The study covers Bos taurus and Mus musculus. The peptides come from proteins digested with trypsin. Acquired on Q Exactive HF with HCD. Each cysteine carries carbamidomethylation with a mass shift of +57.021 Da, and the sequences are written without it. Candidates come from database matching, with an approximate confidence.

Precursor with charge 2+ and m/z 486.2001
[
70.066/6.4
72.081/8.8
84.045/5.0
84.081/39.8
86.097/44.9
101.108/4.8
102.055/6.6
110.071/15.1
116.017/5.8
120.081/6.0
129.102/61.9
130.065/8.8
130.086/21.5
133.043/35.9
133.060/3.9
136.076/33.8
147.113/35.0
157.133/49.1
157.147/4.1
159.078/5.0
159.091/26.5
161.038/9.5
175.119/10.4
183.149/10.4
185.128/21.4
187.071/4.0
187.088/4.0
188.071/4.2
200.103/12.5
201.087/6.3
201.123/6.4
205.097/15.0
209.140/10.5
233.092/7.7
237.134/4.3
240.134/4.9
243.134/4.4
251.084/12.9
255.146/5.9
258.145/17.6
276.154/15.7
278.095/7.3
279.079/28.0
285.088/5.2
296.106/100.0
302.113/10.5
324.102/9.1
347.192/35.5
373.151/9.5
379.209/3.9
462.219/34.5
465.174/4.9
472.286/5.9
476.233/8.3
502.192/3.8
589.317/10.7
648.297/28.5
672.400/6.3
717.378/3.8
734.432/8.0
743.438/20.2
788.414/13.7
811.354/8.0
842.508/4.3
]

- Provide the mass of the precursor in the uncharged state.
  By the relation M = (m/z − 1.00728) × 2, M is 970.386 Da.

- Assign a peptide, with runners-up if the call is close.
  #1 CYWDAEK [high, 99%]

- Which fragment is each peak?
  296.106 a2
129.102 y1-H2O
84.081 imm. K-NH3
133.043 a1
347.192 y3
147.113 y1
462.219 y4
136.076 imm. Y
648.297 y5
159.091 imm. W
130.086 y1-NH3
258.145 y2-H2O
276.154 y2
302.113 WD internal
373.151 WDA internal
324.102 b2
811.354 y6
102.055 imm. E
201.087 AE internal
84.045 imm. E-H2O
159.078 DA-CO internal
465.174 YWD internal
101.108 imm. K
187.071 DA internal
502.192 WDAE internal

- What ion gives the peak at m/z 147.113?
  It is y1 at m/z 147.113: the last residue (K), charge 1+.

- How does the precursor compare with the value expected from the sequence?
  The calculated m/z comes out at 486.2000, for an error of +0.2 ppm.

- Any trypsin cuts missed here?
  None present.

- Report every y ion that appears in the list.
  y1, y2, y3, y4, y5 and y6.